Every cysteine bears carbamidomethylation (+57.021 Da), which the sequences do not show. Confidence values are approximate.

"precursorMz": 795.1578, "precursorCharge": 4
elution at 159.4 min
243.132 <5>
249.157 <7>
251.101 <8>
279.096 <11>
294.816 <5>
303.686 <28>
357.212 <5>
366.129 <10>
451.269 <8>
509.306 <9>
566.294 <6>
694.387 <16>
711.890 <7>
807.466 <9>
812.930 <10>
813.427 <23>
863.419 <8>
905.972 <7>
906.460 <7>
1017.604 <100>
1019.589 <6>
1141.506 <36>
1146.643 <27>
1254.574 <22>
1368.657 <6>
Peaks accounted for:
243.132	LE internal
251.101	DY-CO internal
279.096	DY internal
357.212	b3
366.129	SDY internal
451.269	y3
509.306	y8++
566.294	y4
694.387	y5
711.890	y11++
807.466	y6
812.930	y13++
863.419	b7
905.972	y14++
1017.604	y8
1141.506	b9
1146.643	y9
1254.574	b10
Best hit: LKDLDYDYDILWSDYLEPLLKDYLR (confidence 0.99)
Calculated monoisotopic mass: 3176.5958 Da
Intensity explained: 79%
From protein: Endonuclease (SMU_1485c, Q8DT81)
Protein positions: 517-541
Stretches of unproven order: L1-D3, L4-D7, Y8-D9, S13-D14, Y15-L16, P18-L19, Y23-R25

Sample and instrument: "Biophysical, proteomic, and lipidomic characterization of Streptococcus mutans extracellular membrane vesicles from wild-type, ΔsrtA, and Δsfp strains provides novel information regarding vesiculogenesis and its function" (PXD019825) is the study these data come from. The sample is from Streptococcus mutans serotype C. Recorded for this sample: material: cytoplasmic membrane; medium: Terleckyj defined medium; genotype: wild type. For digestion, trypsin was used. The measurements were made on Q Exactive HF.